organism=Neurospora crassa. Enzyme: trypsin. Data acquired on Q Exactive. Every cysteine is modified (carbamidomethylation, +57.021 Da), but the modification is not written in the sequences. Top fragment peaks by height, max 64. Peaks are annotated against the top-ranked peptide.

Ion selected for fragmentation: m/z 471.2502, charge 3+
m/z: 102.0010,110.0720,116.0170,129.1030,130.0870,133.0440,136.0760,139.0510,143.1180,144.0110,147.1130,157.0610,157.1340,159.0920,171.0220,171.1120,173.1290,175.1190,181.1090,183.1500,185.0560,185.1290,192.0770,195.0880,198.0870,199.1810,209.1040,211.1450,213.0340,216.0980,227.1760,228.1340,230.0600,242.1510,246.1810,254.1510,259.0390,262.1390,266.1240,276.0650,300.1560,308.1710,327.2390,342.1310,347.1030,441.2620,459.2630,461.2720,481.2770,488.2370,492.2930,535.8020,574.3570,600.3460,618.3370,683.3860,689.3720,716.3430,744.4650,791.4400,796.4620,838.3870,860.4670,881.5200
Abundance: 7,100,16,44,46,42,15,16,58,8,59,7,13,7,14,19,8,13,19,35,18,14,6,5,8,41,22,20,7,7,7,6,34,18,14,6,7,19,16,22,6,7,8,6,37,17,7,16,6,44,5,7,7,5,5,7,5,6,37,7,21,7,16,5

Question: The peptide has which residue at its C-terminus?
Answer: Lysine, symbol K.

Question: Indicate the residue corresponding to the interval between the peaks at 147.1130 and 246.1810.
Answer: The difference is 99.0680, which corresponds to valine (V), residue mass 99.0684.

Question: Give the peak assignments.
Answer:
H immonium 110.0720
y1 147.1130
y1-NH3 130.0870
y1-H2O 129.1030
a1 133.0440
b3 347.1030
y7 744.4650
b2 276.0650
y8(2+) 441.2620
y4 461.2720
internal-AHG 266.1240
y2 246.1810
y5 574.3570
b8 838.3870
internal-HGL 308.1710
internal-DAI 300.1560
y8 881.5200

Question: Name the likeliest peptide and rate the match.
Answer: CDAIAHGLINTVK (near certain)

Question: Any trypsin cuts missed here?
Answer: No.

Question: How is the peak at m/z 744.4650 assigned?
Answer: That peak, m/z 744.4650, is y7: the last 7 residues (GLINTVK), charge 1+.

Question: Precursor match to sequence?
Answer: Computed m/z 471.2503, giving -0.1 ppm error.

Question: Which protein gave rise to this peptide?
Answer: Succinate--CoA ligase [ADP-forming] subunit beta, mitochondrial (tca-9, Q9P567), residues 368 to 380.